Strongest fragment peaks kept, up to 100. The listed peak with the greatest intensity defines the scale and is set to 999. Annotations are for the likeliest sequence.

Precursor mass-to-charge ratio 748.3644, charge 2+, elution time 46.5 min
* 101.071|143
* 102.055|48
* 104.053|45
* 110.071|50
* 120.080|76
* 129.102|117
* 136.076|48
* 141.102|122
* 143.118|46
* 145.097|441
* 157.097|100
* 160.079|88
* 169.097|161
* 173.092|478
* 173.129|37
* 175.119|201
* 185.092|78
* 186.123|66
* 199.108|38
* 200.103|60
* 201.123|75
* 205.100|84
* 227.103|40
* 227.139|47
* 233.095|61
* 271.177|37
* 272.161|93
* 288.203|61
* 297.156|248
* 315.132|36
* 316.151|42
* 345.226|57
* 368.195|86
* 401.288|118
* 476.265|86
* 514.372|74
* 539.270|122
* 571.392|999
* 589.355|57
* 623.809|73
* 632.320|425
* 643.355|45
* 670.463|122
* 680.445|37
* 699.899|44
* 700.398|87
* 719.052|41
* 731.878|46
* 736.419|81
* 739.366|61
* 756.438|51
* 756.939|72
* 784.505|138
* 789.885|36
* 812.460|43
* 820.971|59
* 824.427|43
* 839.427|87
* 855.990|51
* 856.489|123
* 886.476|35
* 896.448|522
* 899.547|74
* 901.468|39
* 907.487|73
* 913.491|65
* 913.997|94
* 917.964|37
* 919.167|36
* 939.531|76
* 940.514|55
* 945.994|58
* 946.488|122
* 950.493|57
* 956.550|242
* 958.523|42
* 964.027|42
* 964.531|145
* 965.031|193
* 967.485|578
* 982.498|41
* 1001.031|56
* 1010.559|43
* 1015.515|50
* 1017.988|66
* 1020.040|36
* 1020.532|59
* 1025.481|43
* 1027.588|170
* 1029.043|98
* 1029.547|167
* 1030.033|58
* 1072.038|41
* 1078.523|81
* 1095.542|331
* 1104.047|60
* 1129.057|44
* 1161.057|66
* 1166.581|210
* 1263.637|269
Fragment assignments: y1 at 175.119, y2 at 288.203, y3 at 345.226, y4 at 476.265, y5 at 589.355, y6 at 736.419, y7 at 839.427, y8 at 896.448, y9 at 967.485, y10 at 1095.542, y11 at 1166.581, y12 at 1263.637, y12(2+) at 632.320, b2 at 233.095, y2-NH3 at 271.177, y10-NH3 at 1078.523, y12-NH3(2+) at 623.809, a2 at 205.100, precursor-H2O(2+) at 739.366, int(PAQ) at 297.156, int(PAQA) at 368.195, imm Q at 101.071, imm M at 104.053, imm F at 120.080
Suggested sequence: MTPAQAGCFLMGLR
Probability: 99%
Formula: C64H106N18O17S3
Calculated mass: 1494.7145 Da
Precursor mass error: -0.2 ppm
Matched intensity: 35%
Bonds covered: 12 of 13
Protein match: Anthranilate phosphoribosyltransferase (trpD, B2ULG6)
Residues: 231-244
Measured neutral mass: 1494.714 Da
Likely interfering peptide: TAVTDIEM[Oxidation]FRKLLDEGQAGDNVGLLLR, charge 4, m/z 748.40; its peaks: b2 at 173.092, b3 at 272.161, y3 at 401.288, y4 at 514.372, y5 at 571.392, y6 at 670.463, y7 at 784.505, y9 at 956.550, y10 at 1027.588

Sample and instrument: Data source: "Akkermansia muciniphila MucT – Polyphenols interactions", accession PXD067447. The sample analysed here came from Akkermansia muciniphila ATCC BAA-835. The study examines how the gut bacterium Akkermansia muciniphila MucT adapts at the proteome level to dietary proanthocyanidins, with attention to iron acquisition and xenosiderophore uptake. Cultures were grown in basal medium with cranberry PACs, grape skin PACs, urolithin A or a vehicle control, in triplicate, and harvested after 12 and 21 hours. Conditions of this sample: strain: MucT (ATCC BAA-835); material: cells; medium: basal medium; treatment: vehicle control; time: 21 h. Enzyme: trypsin. Data were collected with HCD fragmentation on Orbitrap Exploris 480.